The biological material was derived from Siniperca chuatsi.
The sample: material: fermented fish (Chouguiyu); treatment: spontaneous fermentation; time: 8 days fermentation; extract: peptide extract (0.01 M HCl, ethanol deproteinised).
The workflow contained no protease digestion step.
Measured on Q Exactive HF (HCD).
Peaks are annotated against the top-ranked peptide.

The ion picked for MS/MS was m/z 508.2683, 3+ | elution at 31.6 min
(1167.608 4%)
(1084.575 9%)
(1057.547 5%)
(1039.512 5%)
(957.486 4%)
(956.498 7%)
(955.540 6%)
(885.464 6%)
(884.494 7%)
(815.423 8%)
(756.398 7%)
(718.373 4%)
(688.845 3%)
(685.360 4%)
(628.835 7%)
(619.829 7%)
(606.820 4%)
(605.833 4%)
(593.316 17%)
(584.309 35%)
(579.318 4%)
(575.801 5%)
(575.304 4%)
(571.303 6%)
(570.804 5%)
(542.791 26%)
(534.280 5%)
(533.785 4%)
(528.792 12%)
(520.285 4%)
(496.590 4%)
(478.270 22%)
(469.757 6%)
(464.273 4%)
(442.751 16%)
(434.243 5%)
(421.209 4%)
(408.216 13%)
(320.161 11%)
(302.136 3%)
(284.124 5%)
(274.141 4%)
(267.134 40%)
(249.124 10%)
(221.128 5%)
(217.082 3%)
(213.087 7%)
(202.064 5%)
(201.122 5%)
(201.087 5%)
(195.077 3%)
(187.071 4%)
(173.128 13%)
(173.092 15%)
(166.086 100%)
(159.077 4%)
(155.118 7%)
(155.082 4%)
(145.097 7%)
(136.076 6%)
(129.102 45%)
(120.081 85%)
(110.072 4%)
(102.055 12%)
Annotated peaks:
102.055,imm E
120.081,b3-18^2
145.097,int. TA-28
155.082,int. TA-18
159.077,int. DA-28
166.086,y1
173.092,int. TA
187.071,int. DA
201.087,int. AE
217.082,int. TD
249.124,y2-18
267.134,y2
274.141,int. TAT
284.124,int. AET-18
302.136,int. AET
320.161,y3-18
421.209,y4-18
434.243,b9-17^2
442.751,b9^2
469.757,b10-17^2
478.270,b10^2
533.785,b11-18^2
534.280,b11-17^2
542.791,b11^2
584.309,b12-18^2
593.316,b12^2
619.829,b13-18^2
628.835,b13^2
688.845,y14-18^2
884.494,b9
955.540,b10
1084.575,b11
1167.608,b12-18
Ranking:
1. KAGARALTDAETATF [99%]
Chemical formula: C65H107N19O23 | Precursor error: +2.9 ppm | Share of listed intensity explained: 69% | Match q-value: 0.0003 | Protein: Parvalbumin (D2KQG1) | Location: 72-86 | Residues whose order the peaks leave open: K1-D9